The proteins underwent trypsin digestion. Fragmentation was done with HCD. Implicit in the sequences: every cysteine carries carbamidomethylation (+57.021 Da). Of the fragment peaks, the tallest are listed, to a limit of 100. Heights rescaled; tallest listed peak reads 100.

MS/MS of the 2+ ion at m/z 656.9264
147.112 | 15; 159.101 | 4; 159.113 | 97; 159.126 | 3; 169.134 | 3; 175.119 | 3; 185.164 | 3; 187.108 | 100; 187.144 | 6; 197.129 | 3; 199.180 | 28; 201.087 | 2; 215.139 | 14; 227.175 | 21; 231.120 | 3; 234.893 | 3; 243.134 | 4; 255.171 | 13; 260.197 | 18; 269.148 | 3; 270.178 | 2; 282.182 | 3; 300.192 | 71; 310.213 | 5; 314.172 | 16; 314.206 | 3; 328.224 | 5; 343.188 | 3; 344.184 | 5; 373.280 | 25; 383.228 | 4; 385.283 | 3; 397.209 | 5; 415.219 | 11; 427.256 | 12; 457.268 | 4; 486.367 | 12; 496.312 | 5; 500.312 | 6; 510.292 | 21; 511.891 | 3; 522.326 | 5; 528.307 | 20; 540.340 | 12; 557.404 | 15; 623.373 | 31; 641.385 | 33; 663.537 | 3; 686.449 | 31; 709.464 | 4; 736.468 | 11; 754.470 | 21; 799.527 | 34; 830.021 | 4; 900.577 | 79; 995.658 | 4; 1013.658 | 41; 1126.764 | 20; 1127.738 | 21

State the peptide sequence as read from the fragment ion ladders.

The precursor's neutral mass is 1311.838 Da, given m/z 656.9264 and charge 2+.

y ladder, starting at 19.018 for water plus a proton, read from the C-terminus:
y1 147.112: +128.094 = K
y2 260.197: +113.085 = L/I
y3 373.280: +113.083 = L/I
y4 486.367: +113.087 = L/I
y5 557.404: +71.037 = A
y6 686.449: +129.045 = E
y7 799.527: +113.078 = L/I
y8 900.577: +101.050 = T
y9 1013.658: +113.081 = L/I
Gap from the last y ion to MH+: 299.19 = unidentified residues

The b series goes from the N-terminus, and its starting value is a proton (1.007):
b2 187.108: +186.101 = a gap that fits S + V (order open)
b3 300.192: +113.084 = L/I

From these steps alone: [gap 186.101]LLTLEALLLK. Mass does not tell L from I, so L stands for either.

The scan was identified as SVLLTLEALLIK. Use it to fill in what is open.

The gap of 186.101 is SV, calculated 186.100.
The whole peptide comes to 1311.838 Da, against 1311.838 measured.

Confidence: 99%
Identified fragments:
147.11 → y1
159.11 → a2
187.11 → b2
187.14 → internal LT-CO
197.13 → internal LT-H2O
199.18 → internal LL-CO
201.09 → internal EA
215.14 → internal LT
227.18 → internal LL
243.13 → internal LE
260.20 → y2
282.18 → b3-H2O
300.19 → b3
310.21 → internal LLT-H2O
314.17 → internal LEA
328.22 → internal LLT
344.18 → internal TLE
373.28 → y3
415.22 → internal TLEA
427.26 → internal LEAL
457.27 → internal LTLE
486.37 → y4
496.31 → b5-H2O
557.40 → y5
686.45 → y6
799.53 → y7
900.58 → y8
995.66 → y9-H2O
1013.66 → y9
1126.76 → y10